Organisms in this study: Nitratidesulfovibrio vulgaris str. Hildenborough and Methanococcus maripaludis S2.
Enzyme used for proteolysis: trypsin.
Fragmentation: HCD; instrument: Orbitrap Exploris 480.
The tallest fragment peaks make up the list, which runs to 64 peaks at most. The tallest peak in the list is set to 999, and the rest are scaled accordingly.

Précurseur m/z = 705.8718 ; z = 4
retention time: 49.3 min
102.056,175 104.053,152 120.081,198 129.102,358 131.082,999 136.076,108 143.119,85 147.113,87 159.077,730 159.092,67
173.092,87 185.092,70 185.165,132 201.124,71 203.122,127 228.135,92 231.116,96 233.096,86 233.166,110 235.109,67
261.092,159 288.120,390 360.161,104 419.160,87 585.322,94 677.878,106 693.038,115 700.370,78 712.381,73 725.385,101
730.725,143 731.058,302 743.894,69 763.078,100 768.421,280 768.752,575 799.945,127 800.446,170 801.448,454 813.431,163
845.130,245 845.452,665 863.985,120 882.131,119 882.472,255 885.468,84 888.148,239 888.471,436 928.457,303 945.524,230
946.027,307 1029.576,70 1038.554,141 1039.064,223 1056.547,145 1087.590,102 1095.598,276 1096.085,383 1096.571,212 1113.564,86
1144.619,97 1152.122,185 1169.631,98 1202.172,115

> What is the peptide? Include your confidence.
SAEMVLNWYKLMGKLKDTFYNIR
Assignment confidence: very high, 99%
Lower-ranked matches: -

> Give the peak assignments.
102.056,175[E immonium] 104.053,152[M immonium] 120.081,198[F immonium] 129.102,358[n/a] 131.082,999[a2] 136.076,108[Y immonium] 143.119,85[n/a] 147.113,87[n/a] 159.077,730[b2] 159.092,67[W immonium]
173.092,87[n/a] 185.092,70[n/a] 185.165,132[n/a] 201.124,71[n/a] 203.122,127[internal MV-28] 228.135,92[internal LN] 231.116,96[internal MV] 233.096,86[internal EM-28] 233.166,110[n/a] 235.109,67[n/a]
261.092,159[internal EM] 288.120,390[b3] 360.161,104[internal EMV] 419.160,87[b4] 585.322,94[y9^2+] 677.878,106[y11^2+] 693.038,115[n/a] 700.370,78[n/a] 712.381,73[y5] 725.385,101[n/a]
730.725,143[y17^3+] 731.058,302[y17^3+ M+1] 743.894,69[n/a] 763.078,100[n/a] 768.421,280[y18^3+] 768.752,575[y18^3+ M+1] 799.945,127[y13^2+] 800.446,170[y13^2+ M+1] 801.448,454[y19^3+] 813.431,163[y6]
845.130,245[y20^3+] 845.452,665[n/a] 863.985,120[y14^2+] 882.131,119[n/a] 882.472,255[n/a] 885.468,84[n/a] 888.148,239[y21^3+] 888.471,436[n/a] 928.457,303[y7] 945.524,230[y15^2+]
946.027,307[y15^2+ M+1] 1029.576,70[n/a] 1038.554,141[y16^2+] 1039.064,223[y16^2+ M+1] 1056.547,145[y8] 1087.590,102[n/a] 1095.598,276[y17^2+] 1096.085,383[n/a] 1096.571,212[n/a] 1113.564,86[n/a]
1144.619,97[n/a] 1152.122,185[y18^2+] 1169.631,98[y9] 1202.172,115[n/a]

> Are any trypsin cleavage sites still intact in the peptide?
Missed sites: 3, after K10, K14 and K16.

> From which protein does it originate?
Flavoprotein related protein (MMP1167, Q6LY26, Methanococcus maripaludis), residues 41 to 63.

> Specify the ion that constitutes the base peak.
Ion a2 is the peak at m/z 131.082: the first 2 residues (SA), charge 1+, minus CO.